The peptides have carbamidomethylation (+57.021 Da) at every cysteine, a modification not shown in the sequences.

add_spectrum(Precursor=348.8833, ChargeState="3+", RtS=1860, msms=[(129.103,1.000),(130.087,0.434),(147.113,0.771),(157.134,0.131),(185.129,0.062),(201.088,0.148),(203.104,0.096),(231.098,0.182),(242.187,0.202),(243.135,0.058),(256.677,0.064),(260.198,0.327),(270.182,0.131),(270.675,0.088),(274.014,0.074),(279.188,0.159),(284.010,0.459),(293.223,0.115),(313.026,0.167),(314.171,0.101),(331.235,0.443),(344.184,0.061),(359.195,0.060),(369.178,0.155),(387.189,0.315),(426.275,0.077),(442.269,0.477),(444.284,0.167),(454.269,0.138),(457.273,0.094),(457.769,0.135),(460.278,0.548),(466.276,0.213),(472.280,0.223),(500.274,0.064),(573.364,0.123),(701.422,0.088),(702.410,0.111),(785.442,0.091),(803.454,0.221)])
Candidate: IKTEIEALK
Est. probability: 75%
Runners-up: LKTEIEALK (confidence 20%)
The I/L forms fit the peaks equally well.
Interpreted peaks (first sequence): 129.10 is y1-H2O, 130.09 is y1-NH3, 147.11 is y1, 157.13 is int AL-CO, 185.13 is int AL, 201.09 is int EA, 203.10 is int TE-CO, 231.10 is int TE, 242.19 is b2, 243.14 is int EI, 260.20 is y2, 314.17 is int IEA, 331.24 is y3, 344.18 is int TEI, 359.20 is int KTE, 442.27 is y4-H2O, 444.28 is a4, 454.27 is b4-H2O, 457.27 is y8-H2O^2, 457.77 is y8-NH3^2, 460.28 is y4, 466.28 is y8^2, 472.28 is b4, 573.36 is y5, 702.41 is y6, 785.44 is b7, 803.45 is y7

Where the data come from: Species: Homo sapiens. Proteolysis was carried out with trypsin. The spectra were recorded with HCD fragmentation.